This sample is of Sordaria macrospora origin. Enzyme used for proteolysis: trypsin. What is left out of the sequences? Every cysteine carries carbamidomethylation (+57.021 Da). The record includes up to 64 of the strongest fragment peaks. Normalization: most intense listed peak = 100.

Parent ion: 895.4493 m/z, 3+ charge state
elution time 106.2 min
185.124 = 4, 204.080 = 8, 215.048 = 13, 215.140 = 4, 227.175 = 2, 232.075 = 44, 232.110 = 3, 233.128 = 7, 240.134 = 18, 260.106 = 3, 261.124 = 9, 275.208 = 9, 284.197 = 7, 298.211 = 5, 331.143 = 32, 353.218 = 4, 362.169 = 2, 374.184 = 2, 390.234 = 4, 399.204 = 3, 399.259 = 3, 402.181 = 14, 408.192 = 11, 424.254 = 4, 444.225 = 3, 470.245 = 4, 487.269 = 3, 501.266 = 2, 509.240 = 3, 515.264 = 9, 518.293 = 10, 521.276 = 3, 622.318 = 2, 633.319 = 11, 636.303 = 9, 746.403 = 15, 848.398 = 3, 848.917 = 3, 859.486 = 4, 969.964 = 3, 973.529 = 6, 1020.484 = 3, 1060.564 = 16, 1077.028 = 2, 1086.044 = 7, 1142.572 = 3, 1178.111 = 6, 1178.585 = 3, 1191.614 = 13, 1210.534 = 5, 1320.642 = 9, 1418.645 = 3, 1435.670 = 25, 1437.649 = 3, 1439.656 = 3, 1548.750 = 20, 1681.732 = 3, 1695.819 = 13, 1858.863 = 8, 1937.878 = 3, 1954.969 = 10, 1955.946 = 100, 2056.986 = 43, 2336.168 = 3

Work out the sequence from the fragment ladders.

A precursor at m/z 895.4493 with charge 3+ means a neutral mass of 2683.326 Da.

The y-ion series, read from the C-terminus, with a start of 19.018 (water plus a proton):
y2 275.208: +256.190 = perhaps K + K
y3 390.234: +115.026 = D
y4 518.293: +128.059 = Q
y5 633.319: +115.026 = D
y6 746.403: +113.084 = L/I
y7 859.486: +113.083 = L/I
y8 973.529: +114.043 = N
y9 1060.564: +87.035 = S
y11 1320.642: +260.078 = tentatively E + M, order unknown
y12 1435.670: +115.028 = D
y13 1548.750: +113.080 = L/I
y14 1695.819: +147.069 = F
y16 1955.946: +260.127 = tentatively L/I + M(+15.99), or P + Y, order unknown
y17 2056.986: +101.040 = T
Delta (MH+ - last y): 627.35 = a gap that this step does not resolve

b ions read from the N-terminal end; the starting point is a proton (1.007):
b2 232.075: +231.068 = tentatively A + C(+57.02), order unknown
b3 331.143: +99.068 = V
b4 402.181: +71.038 = A
b5 515.264: +113.083 = L/I

b 515.264 plus y 2056.986 differs from the neutral mass plus two protons by 113.09 = L/I

Putting the steps together: [gap 231.068]VALLT[gap 260.127]FLD[gap 260.078]SNLLDQD[gap 256.190]. This is not a full sequence. Read L as L or I.

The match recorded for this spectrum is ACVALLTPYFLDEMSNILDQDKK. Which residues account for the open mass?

231.068: AC[Carbamidomethyl], 231.068 by calculation
260.127: PY, 260.116 by calculation
260.078: EM, 260.083 by calculation
256.190: KK, 256.190 by calculation
The whole peptide comes to 2683.324 Da, against 2683.326 measured.

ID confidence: 0.99
Labelled peaks: a2 204.08; internal-LT 215.14; internal-LL 227.18; b2 232.08; internal-CV-CO 232.11; internal-PY-CO 233.13; internal-CV 260.11; internal-PY 261.12; y2 275.21; internal-VAL 284.20; internal-ALL 298.21; b3 331.14; internal-TPY 362.17; a4 374.18; y3 390.23; internal-ALLT 399.26; b4 402.18; internal-PYF 408.19; internal-CVAL 444.23; y8 2+ 487.27; y4-NH3 501.27; internal-TPYF 509.24; b5 515.26; y4 518.29; internal-PYFL 521.28; y5 633.32; internal-PYFLD 636.30; y6 746.40; y7 859.49; y16-NH3 2+ 969.96; y8 973.53; y17-NH3 2+ 1020.48; y9 1060.56; y18-NH3 2+ 1077.03; y11 1320.64; y12-NH3 1418.65; y12 1435.67; y13 1548.75; y14 1695.82; y16 1955.95; y17 2056.99; y20-H2O 2336.17